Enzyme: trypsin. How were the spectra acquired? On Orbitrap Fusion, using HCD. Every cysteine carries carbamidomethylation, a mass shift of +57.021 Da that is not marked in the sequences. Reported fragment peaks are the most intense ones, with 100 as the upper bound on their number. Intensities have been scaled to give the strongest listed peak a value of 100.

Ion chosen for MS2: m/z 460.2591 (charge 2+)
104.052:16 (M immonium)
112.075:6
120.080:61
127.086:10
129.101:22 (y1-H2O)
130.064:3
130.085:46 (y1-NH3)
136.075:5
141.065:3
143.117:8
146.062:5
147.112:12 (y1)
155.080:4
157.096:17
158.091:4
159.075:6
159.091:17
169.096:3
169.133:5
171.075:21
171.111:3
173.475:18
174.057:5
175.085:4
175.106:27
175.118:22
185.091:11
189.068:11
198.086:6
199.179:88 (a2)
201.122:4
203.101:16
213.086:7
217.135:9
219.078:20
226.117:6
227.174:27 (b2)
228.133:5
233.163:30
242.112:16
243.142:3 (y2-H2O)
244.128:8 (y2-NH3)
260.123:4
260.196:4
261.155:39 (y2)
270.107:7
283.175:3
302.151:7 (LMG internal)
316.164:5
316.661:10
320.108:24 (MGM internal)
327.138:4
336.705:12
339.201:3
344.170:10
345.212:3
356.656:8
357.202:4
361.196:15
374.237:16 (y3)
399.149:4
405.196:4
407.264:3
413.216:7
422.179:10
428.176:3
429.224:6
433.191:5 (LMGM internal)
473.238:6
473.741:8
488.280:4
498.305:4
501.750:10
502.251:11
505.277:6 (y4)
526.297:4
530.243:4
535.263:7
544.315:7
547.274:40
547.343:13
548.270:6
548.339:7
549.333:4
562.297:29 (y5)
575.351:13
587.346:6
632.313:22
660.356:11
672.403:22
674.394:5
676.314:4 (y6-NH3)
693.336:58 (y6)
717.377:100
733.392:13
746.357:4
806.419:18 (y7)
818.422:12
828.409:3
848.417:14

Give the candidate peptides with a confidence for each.
LLMGMLNK (confidence 0.99)
Likely interfering peptide: TTGIWWR (2+), giving y1 = 175.118, b2 = 203.101, b3 = 260.123, y2 = 361.196, y3 = 547.274, y4 = 660.356, y5 = 717.377, y6 = 818.422